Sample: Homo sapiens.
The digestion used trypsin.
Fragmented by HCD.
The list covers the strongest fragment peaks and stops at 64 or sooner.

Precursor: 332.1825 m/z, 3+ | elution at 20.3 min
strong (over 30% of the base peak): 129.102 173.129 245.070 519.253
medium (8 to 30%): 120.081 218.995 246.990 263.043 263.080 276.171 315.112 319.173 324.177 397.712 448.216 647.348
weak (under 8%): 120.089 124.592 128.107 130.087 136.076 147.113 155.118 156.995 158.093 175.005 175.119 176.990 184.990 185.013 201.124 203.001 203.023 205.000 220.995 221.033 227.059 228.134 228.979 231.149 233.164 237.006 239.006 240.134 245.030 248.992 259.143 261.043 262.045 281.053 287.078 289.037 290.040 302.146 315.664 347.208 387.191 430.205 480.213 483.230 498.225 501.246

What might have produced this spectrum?
SIFKAESGR
Est. probability: 99%

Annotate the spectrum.
120.081  imm(F)
158.093  y1-NH3
173.129  a2
175.119  y1
201.124  b2
276.171  internal-FK
302.146  y3-NH3
315.664  y6-NH3(2+)
319.173  y3
324.177  y6(2+)
347.208  internal-FKA
397.712  y7(2+)
430.205  y4-H2O
448.216  y4
501.246  y5-H2O
519.253  y5
647.348  y6

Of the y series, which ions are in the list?
y1, y3, y4, y5, y6 and y7.

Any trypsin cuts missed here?
Missed cleavages: 1; C-terminal to K4.

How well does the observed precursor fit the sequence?
The m/z should be 332.1821 in theory, so the error is +1.3 ppm.